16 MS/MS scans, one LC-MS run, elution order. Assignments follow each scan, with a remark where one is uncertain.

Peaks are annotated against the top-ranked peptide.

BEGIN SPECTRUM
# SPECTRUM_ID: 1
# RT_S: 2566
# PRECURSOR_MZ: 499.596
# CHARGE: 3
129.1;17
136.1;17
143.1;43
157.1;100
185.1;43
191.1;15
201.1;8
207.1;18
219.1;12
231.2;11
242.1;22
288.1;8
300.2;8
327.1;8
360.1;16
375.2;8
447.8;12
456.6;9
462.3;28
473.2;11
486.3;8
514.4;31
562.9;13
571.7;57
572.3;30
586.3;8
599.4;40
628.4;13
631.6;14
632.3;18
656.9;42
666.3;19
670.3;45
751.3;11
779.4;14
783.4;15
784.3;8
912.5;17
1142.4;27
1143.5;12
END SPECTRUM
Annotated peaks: a2 or y1-H2O 157.1, y10^2 571.7, y6 670.3, b2 185.1, y12^2 656.9, y5 599.4, y9^2 514.4, y4 462.3, y10 1142.4, b3 242.1, y8 912.5, y7 783.4, y11^2 628.4, y10-H2O^2 562.9, y10 iso1 1143.5, y8-H2O^2 447.8, y8^2 456.6, y5^2 300.2, y7 iso1 784.3, y3 375.2, y2 288.1
Hits: {"ALGLN[Deamidated]DELAHSSIR": "uncertain"}

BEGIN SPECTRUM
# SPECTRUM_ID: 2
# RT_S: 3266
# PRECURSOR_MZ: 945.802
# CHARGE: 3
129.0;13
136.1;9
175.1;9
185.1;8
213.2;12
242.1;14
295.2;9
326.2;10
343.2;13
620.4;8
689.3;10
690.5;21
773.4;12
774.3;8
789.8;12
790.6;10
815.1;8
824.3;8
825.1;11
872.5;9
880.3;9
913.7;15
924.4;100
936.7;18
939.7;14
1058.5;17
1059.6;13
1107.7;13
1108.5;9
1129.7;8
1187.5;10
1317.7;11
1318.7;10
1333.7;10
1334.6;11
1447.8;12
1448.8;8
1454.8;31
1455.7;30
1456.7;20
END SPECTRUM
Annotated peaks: y5 690.5, y16^2 913.7, b3 242.1, precursor-H2O^3 939.7, y1-H2O 129.0, imm. Y 136.1, b9 880.3
Hits: {"GPSLSHVDSEAHSLVAARDSQHRSYK isolated at M+1": "uncertain"}

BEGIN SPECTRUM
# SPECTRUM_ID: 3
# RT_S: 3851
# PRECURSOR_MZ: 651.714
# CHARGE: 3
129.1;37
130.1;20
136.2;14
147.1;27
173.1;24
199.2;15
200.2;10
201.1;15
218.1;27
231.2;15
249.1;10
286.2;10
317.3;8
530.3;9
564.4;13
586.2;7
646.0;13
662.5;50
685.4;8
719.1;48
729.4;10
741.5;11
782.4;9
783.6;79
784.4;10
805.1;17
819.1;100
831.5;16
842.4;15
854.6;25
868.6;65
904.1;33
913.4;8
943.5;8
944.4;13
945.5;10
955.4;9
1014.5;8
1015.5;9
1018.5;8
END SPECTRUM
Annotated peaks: b14^2 819.1, b13^2 783.6, b15^2 868.6, b11^2 662.5, b12^2 719.1, y1-H2O 129.1, b16^2 904.1, y2 218.1, y1 147.1, y2-NH3 201.1, b9^2 564.4, precursor-H2O^3 646.0, y7 729.4, y3 317.3, b8 1014.5
Hits: {"[Acetyl]-KISNIREMLPVLEAVAK": "outside chance", "K[Acetyl]ISNIREMLPVLEAVAK": "outside chance"}
The fragments leave the site open.

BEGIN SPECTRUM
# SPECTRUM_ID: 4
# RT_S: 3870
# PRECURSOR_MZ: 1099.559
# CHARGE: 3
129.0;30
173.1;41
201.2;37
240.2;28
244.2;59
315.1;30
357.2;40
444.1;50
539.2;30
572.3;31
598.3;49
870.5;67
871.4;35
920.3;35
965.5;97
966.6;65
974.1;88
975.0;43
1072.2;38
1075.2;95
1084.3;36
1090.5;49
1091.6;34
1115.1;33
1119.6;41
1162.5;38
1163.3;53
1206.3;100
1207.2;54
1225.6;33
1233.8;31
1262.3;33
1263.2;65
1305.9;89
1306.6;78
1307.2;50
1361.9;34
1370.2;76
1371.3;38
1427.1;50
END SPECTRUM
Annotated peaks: y22^2 1206.3, y24^2 1305.9, y25^2 1370.2, y15^2 870.5, y4 or b4 444.1, y26^2 or b26^2 1427.1, y3^2 or a2 173.1, y21^2 1162.5, y16^2 920.3, y23^2 1262.3, y5 572.3, b3 315.1
Hits: {"TVNELQSLSSAEVVVPRDQTPDENDQVVVK isolated at M+1": "uncertain", "TVNELQSLSSAEVVVPRDQ[Deamidated]TPDENDQVVVK": "outside chance", "TVNELQSLSSAEVVVPRDQTPDEN[Deamidated]DQVVVK": "outside chance"}

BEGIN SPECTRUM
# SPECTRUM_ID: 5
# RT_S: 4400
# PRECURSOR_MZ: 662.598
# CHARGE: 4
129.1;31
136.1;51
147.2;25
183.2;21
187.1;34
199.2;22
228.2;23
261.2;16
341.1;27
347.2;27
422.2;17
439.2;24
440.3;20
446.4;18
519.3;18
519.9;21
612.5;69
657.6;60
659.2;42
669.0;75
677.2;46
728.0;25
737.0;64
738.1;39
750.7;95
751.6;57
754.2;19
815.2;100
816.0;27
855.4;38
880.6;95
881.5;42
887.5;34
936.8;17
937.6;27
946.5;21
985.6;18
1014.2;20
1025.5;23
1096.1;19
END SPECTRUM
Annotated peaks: y14^2 815.2, y15^2 880.6, y13^2 750.7, y12^2 669.0, y11^2 612.5, y17^3 657.6, imm. Y 136.1, b6 677.2, b8 887.5, y1-H2O or b2^2 129.1, y3 347.2, b3-NH3 341.1, y1 147.2, b4-H2O 439.2, y18^2 1014.2, y9^2 519.3, y17^2 985.6, y4 446.4, y16^2 936.8
Hits: {"QQTVYGPLMEYIADNRIHAVSIK isolated at M+1": "probable"}

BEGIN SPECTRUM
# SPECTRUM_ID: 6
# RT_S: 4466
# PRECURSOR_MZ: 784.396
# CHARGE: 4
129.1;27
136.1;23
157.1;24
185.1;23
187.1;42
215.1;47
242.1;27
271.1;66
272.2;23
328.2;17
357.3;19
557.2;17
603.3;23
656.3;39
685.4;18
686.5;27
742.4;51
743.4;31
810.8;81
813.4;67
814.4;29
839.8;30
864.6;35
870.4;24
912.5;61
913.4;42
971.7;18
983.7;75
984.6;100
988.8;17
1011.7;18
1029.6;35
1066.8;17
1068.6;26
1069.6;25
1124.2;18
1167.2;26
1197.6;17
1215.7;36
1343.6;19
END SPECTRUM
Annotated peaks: no ion series assigned
Hits: no confident match

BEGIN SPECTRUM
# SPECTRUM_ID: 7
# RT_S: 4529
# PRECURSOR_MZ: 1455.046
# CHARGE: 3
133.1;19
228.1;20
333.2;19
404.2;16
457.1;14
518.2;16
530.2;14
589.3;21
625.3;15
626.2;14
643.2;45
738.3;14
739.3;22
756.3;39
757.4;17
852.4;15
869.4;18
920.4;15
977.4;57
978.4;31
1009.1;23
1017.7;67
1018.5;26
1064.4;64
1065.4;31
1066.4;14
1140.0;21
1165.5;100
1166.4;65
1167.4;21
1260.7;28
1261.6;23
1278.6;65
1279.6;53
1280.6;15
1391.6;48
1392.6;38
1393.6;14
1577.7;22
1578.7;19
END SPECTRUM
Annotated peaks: b23-H2O^2 1278.6, y21^2 1064.4, b6 643.2, b7 756.3, b7-NH3 739.3, y16 1577.7, b7 iso1 757.4, y8^2 404.2, b6-H2O 625.3, b7-H2O 738.3
Hits: {"QEQSAVLKM[Oxidation]STFSSQEGPRQPQIDPEQIGNAASAQLFGSGK": "outside chance"}

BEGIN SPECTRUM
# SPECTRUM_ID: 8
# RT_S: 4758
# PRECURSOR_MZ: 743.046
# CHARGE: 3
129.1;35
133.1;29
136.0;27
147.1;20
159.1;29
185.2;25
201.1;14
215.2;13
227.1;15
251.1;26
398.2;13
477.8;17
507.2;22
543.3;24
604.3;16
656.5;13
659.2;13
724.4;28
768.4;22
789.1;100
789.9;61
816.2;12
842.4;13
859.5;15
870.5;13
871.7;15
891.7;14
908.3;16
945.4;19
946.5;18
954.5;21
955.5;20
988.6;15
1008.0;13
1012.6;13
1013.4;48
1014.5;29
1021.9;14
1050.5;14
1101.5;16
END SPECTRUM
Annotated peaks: y9 1013.4, imm. W 159.1, y9 iso1 1014.5, imm. Y 136.0, b2 251.1, y5 543.3, y9^2 507.2, b6 768.4, b7 954.5, b7^2 477.8, b14^2 871.7, b8-NH3 1050.5, b10^2 656.5
Hits: {"LHLYQIWIM[Oxidation]PEEN[Deamidated]GITPR": "uncertain"}

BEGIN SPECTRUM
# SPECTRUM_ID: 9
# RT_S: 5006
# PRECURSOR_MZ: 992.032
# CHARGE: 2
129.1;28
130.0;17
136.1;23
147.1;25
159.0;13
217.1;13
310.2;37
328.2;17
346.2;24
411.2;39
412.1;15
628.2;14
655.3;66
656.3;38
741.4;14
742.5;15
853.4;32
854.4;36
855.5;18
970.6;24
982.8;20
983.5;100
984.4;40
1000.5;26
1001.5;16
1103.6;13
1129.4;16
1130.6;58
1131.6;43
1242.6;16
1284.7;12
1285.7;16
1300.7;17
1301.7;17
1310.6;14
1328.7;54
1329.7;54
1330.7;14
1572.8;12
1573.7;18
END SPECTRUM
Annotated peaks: y5 655.3, b9 1130.6, b11 iso1 1329.7, b11 1328.7, b9 iso1 1131.6, y3 411.2, y5 iso1 656.3, y2 310.2, b7 854.4, y7 853.4, y1-H2O 129.1, y8 1000.5, y1 147.1, imm. Y 136.1, precursor-H2O^2 982.8, b7 iso1 855.5, a11 1300.7, y8 iso1 1001.5, y10 1242.6, y9 1129.4, y3 iso1 412.1, b6 741.4, b11-H2O 1310.6, b5 628.2, b13 1572.8
Hits: {"[Acetyl]-TKLNELLEFPTPFTYK": "uncertain", "TK[Acetyl]LNELLEFPTPFTYK": "outside chance"}
The fragments leave the site open.

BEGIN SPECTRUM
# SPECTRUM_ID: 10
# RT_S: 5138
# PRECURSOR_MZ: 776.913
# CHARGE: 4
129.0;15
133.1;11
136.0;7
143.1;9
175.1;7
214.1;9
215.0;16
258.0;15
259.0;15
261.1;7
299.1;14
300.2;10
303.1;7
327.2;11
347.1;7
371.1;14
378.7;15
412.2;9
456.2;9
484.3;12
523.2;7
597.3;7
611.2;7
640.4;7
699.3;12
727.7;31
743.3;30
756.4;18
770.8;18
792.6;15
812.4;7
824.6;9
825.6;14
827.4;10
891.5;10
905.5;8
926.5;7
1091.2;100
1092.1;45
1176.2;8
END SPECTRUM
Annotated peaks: y19^2 1091.2, y19^3 727.7, y6 756.4, b2 129.0, b3 258.0, y6^2 378.7, b6^2 299.1, b4 371.1, b5 484.3, y7 827.4, a5 456.2, b10-H2O 905.5, y21^2 1176.2, y8 926.5, b6 597.3, y1 175.1, imm. Y 136.0
Hits: {"AGELLLGVGIPVEQHYGPMSEVAPGWKLR isolated at M+1": "favoured", "AGELLLGVGIPVEQ[Deamidated]HYGPMSEVAPGWKLR": "outside chance"}
Either deamidation, or the instrument picked a heavier isotope.

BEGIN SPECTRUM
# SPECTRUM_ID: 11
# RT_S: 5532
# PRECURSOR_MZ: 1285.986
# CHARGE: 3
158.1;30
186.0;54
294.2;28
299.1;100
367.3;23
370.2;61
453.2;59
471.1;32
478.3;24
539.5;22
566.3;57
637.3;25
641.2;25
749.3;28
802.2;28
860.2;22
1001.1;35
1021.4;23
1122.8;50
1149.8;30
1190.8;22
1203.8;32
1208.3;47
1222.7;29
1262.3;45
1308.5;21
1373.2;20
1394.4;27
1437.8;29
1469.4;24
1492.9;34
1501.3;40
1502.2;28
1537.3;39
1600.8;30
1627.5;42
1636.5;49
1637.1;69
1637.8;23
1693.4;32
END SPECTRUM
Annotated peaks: b3 299.1, y30^2 1637.1, b4 370.2, b5-H2O 453.2, b6-H2O 566.3, b2 186.0, y20^2 1122.8, y22^2 1208.3, y28^2 1537.3, y31^2 1693.4, b5 471.1, a2 158.1, y26^2 1437.8, y2 294.2, y6 749.3, b7-H2O 637.3, y4 478.3, y15^2 860.2, y24^2 1308.5, y25^2 1373.2
Hits: {"NALATIAQAQEESLGDNKPADDLLN[Deamidated]LEGVDRDLAFK": "favoured", "NALATIAQAQEESLGDN[Deamidated]KPADDLLNLEGVDRDLAFK": "outside chance"}
The fragments leave the site open.

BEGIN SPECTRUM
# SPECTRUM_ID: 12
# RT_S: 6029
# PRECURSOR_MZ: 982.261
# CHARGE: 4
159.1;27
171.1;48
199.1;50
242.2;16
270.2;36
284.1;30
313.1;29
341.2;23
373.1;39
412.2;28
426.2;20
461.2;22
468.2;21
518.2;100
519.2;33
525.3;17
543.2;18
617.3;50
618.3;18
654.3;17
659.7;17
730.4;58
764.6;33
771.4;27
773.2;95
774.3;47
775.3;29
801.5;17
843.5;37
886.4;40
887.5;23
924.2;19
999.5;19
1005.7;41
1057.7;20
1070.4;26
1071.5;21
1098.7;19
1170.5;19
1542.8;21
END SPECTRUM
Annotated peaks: y6 773.2, b13^2 730.4, b2 199.1, a2 171.1, y6 iso1 774.3, y7 886.4, b3 270.2, y2 284.1, a4 313.1, b5 412.2, imm. W 159.1, y13^2 771.4, y9 1070.4, y7 iso1 887.5, b4 341.2, y9 iso1 1071.5, y8 999.5, b7 654.3, b6 525.3, a3 242.2
Hits: {"VVAAAIEQNYDERGIVWPDAIAPFQVAILPMNM[Oxidation]HK isolated at M+3": "uncertain", "VVAAAIEQNYDERGIVWPDAIAPFQVAILPM[Oxidation]NMHK isolated at M+3": "outside chance", "VVAAAIEQNYDERGIVWPDAIAPFQVAILPMN[Deamidated]M[Oxidation]HK isolated at M+2": "outside chance"}

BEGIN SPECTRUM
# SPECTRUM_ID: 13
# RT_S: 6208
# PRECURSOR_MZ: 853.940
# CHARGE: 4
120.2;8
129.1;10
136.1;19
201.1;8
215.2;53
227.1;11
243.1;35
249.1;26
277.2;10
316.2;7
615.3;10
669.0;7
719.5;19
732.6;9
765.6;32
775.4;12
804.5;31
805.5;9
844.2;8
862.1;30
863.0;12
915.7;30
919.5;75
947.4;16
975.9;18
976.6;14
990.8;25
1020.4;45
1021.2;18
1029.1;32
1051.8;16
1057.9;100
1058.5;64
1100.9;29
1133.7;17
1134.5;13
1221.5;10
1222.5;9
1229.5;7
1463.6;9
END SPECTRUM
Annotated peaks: y29^3 1057.9, y17^2 919.5, b20-H2O^2 or y9-NH3 1058.5, a2 215.2, b2 243.1, y15^2 804.5, y16^2 862.1, y30^3 1100.9, y27^3 990.8, y13^2 719.5, imm. Y 136.1, y18^2 975.9, y21^2 1133.7, y8 947.4, y6 775.4, y20^3 732.6, y3^2 201.1, imm. F 120.2, y12^2 669.0
Hits: {"LESNYLRGTIAEDLN[Deamidated]DGLTGGFKGDNFLLIR": "favoured", "LESN[Deamidated]YLRGTIAEDLNDGLTGGFKGDNFLLIR": "outside chance"}
The fragments leave the site open.

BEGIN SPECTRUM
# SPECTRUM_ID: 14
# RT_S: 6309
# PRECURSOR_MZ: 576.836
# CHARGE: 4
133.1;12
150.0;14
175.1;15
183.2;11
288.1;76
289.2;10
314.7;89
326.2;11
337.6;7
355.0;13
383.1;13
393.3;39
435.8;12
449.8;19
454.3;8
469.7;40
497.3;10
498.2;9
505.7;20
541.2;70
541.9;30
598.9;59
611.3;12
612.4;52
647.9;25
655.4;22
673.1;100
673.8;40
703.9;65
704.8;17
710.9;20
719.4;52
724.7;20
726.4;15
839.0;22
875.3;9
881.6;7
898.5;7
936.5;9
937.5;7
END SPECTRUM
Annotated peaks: y18^3 673.1, y5^2 314.7, b2 288.1, y10^2 541.2, y13^2 703.9, y11^2 598.9, b10^2 612.4, y13^3 469.7, b6^2 393.3, b11^2 647.9, y12^2 655.4, b15^2 839.0, b19^3 or y19^3 710.9, y9^2 505.7, b7^2 449.8, y1 or b1 175.1, y6-NH3 726.4, b3-H2O 383.1, b7-NH3 881.6, b7 898.5
Hits: {"[Carbamyl]-MLIRVEIPIDAPGIDALLRR": "uncertain"}

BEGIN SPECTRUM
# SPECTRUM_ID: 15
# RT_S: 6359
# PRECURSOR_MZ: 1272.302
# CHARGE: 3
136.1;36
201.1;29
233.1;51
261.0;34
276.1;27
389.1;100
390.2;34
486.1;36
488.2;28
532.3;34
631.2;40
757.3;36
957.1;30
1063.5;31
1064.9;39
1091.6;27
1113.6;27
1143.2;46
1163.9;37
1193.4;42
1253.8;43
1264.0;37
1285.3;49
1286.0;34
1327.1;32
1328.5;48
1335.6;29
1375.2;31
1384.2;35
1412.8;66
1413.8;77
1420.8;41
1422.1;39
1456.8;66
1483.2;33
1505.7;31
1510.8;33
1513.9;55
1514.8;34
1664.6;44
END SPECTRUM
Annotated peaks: y3 or b3 389.1, y28^2 1513.9, a2 233.1, y23^2 1285.3, y24^2 1328.5, y20^2 or y32^3 1143.2, y31^2 1664.6, y26^2 1420.8, b2 261.0, y16^2 957.1, b4 488.2, y2 276.1
Hits: {"LFQVSTLDAALSGNLSGVEGFTTQEDQ[Deamidated]EMLSRIEK": "outside chance", "LFQVSTLDAALSGNLSGVEGFTTQ[Deamidated]EDQEMLSRIEK": "outside chance", "LFQVSTLDAALSGN[Deamidated]LSGVEGFTTQEDQEMLSRIEK": "outside chance"}
The fragments leave the site open.

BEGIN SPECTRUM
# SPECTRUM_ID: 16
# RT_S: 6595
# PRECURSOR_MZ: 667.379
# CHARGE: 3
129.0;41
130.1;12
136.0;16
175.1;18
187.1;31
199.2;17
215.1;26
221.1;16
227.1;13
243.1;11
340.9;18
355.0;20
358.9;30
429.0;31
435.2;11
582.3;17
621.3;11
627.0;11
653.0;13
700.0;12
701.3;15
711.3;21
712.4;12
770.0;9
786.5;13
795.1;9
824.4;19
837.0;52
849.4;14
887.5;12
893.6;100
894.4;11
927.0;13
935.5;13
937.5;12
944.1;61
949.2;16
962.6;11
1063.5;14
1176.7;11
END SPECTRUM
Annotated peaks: no ion series assigned
Hits: unassigned

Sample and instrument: The digest was prepared with trypsin. MS/MS on Orbitrap Fusion, fragmentation by HCD. Fragment tolerance: 0.5 m/z.